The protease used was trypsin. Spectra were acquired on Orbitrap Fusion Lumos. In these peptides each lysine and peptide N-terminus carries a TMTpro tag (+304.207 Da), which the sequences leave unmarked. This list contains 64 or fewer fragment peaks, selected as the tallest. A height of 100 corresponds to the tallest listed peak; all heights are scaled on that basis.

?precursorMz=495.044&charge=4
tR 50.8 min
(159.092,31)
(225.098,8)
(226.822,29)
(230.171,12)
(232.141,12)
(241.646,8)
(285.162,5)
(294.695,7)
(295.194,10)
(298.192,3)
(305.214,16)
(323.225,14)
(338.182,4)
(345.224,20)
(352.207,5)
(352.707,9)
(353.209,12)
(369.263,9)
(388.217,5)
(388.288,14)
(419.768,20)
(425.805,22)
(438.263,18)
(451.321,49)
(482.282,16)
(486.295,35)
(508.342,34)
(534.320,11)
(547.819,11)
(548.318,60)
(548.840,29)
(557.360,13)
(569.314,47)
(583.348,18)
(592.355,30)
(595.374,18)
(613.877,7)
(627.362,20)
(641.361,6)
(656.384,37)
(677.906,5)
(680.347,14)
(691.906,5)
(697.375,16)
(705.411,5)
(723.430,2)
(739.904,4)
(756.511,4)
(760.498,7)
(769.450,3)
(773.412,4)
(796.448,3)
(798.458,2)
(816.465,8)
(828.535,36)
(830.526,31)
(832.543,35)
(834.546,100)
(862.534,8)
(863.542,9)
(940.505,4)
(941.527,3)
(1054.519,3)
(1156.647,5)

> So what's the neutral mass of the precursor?
Computed: 1976.147 Da. Method: (m/z − 1.00728) × 4.

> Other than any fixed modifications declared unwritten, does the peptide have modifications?
Nope.

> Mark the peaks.
298.192 (y3++), 305.214 (cleaved tag), 369.263 (b1++), 425.805 (b2++), 451.321 (y1+), 508.342 (y2+), 548.840 (b4++), 583.348 (b5-H2O++), 592.355 (b5++), 595.374 (y3+), 656.384 (b7++), 691.906 (b8++), 723.430 (y5+)

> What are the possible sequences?
1. KLMDSAGASGK (prob. 99%)

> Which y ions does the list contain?
y1, y2, y3 and y5.